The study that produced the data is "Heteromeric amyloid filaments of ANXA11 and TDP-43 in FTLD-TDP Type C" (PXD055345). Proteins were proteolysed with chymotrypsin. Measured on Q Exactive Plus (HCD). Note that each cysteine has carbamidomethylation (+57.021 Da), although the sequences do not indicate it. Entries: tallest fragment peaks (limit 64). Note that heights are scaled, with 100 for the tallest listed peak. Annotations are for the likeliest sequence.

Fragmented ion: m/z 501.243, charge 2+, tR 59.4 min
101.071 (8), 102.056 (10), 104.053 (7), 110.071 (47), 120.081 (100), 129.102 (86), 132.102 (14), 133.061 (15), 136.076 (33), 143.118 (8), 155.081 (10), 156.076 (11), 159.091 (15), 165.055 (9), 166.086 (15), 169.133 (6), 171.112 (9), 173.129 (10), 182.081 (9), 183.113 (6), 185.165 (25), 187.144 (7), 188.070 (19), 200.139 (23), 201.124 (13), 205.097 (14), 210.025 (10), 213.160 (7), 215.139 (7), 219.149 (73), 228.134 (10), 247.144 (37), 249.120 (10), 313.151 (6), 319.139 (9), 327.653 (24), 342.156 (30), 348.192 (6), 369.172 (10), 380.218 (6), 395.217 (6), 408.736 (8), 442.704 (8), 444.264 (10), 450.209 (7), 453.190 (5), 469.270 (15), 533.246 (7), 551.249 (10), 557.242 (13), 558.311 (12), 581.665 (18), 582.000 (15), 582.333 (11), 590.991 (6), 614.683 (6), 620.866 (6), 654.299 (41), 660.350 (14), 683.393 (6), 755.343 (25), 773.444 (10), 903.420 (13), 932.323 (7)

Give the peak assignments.
y1 +W 205.097; y2 +H 342.156; y4 +SQ 557.242; y5 +P 654.299; y5^2+ 327.653; y6 +T 755.343; b2 +VF 247.144; b3 +T 348.192; y3-NH3 453.190; y5-NH3^2+ 319.139; y6-H2O^2+ 369.172; y7-H2O^2+ 442.704; a2 219.149; internal PSQ 313.151; internal PSQH 450.209; Imm-Q 101.071; Imm-H 110.071; Imm-F 120.081; Imm-W 159.091

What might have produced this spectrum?
VFTPSQHW
Chance of being right: 99%

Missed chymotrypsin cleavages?
1 in total, after F2.

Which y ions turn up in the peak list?
y1, y2, y4, y5 and y6.

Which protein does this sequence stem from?
N-acyl-phosphatidylethanolamine-hydrolyzing phospholipase D (NAPEPLD, Q6IQ20), residues 247 to 254.